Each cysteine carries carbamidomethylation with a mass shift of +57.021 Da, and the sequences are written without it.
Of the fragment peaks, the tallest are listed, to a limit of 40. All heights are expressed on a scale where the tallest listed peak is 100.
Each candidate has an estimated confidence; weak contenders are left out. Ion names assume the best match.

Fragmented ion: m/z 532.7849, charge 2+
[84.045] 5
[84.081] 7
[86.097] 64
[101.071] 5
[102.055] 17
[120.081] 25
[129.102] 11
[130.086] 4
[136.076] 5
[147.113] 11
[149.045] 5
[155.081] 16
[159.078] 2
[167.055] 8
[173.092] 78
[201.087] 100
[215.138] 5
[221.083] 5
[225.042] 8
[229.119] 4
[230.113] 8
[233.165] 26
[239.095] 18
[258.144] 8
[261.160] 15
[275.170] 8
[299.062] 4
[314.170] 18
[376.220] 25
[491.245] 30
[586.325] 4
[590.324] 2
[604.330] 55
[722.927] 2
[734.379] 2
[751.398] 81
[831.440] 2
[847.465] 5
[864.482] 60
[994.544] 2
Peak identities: 201.087 b2, 751.398 y6, 173.092 a2, 86.097 imm L/I, 864.482 y7, 604.330 y5, 491.245 y4, 233.165 int LF-CO, 120.081 imm F, 376.220 y3, 314.170 b3, 102.055 imm E, 261.160 int LF, 129.102 y1-H2O, 147.113 y1, 258.144 y2-NH3, 230.113 int TQ, 275.170 y2, 84.081 imm K-NH3, 101.071 imm Q, 84.045 imm E-H2O, 130.086 y1-NH3, 229.119 int LD, 586.325 y5-H2O
Best match: AELFLDTQK - 0.99
Formula: C48H77N11O16
Calculated mass: 1063.5550 Da
Precursor error: +0.3 ppm
Explained intensity: 88%
Bond coverage: 7 of 8

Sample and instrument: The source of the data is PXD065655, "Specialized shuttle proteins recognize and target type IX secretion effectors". The sample is from Flavobacterium johnsoniae. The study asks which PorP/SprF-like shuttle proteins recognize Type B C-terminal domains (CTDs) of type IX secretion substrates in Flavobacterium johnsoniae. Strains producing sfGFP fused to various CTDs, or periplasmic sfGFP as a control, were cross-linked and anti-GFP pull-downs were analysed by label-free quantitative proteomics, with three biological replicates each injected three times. Recorded for this sample: strain: CJ1827 (streptomycin-resistant derivative of ATCC 17061); material: cell lysate; medium: Casitone Yeast Extract (CYE); extract: anti-GFP co-immunoprecipitation after DSSO cross-linking. Digestion protease: trypsin. Mass spectrometer: Q Exactive Plus. Fragment m/z values are singly charged equivalents where a charge could be assigned, and as recorded otherwise.